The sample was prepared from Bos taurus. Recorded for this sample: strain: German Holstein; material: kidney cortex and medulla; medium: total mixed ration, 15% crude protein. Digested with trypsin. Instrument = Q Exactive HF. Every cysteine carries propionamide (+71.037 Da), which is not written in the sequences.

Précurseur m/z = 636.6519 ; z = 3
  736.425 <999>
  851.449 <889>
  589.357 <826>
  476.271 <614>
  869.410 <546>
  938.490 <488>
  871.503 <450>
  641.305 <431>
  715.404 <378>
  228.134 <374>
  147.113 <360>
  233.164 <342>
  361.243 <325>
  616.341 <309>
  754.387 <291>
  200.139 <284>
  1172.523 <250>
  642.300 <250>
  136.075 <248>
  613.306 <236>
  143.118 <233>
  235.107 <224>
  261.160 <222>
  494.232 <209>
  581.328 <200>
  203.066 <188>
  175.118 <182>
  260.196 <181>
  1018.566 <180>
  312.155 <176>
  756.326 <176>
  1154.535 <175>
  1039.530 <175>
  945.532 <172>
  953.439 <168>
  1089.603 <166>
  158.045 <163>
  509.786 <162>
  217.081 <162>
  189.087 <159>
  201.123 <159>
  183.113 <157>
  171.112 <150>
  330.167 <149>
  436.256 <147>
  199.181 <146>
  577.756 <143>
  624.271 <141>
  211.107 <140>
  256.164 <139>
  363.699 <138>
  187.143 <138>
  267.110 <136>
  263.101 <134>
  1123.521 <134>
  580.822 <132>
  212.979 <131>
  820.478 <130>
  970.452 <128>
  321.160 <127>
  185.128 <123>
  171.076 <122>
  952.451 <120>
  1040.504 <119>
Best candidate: LNEHFLN(deam)TSDFLDTIK
Estimated confidence: very strong
PTMs: deamidation on N7
Molecular formula: C86H130N20O29
Error: +1.4 ppm
Matched intensity: 66%
Bonds covered: 13 of 15
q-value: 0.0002
Organism: Bos taurus
Precursor neutral mass: 1906.934 Da
Explained peaks: y1 at 147.113; int. TS-H2O at 171.076; int. TS at 189.087; a2 at 200.139; int. SD at 203.066; b2-NH3 at 211.107; int. N(deam)T at 217.081; b2 at 228.134; int. FL-CO at 233.164; int. DF-CO at 235.107; y2 at 260.196; int. FL at 261.160; int. DF at 263.101; int. EH at 267.110; b5-H2O++ at 312.155; b5++ at 321.160; int. LN(deam)T at 330.167; y3 at 361.243; y4 at 476.271; b4 at 494.232; b10-H2O++ at 577.756; y5 at 589.357; a5 at 613.306; b5-NH3 at 624.271; b5 at 641.305; y6 at 736.425; b6 at 754.387; y7 at 851.449; b7 at 869.410; y8 at 938.490; b8-H2O at 952.451; b8-NH3 at 953.439; b8 at 970.452; y9 at 1039.530; b10 at 1172.523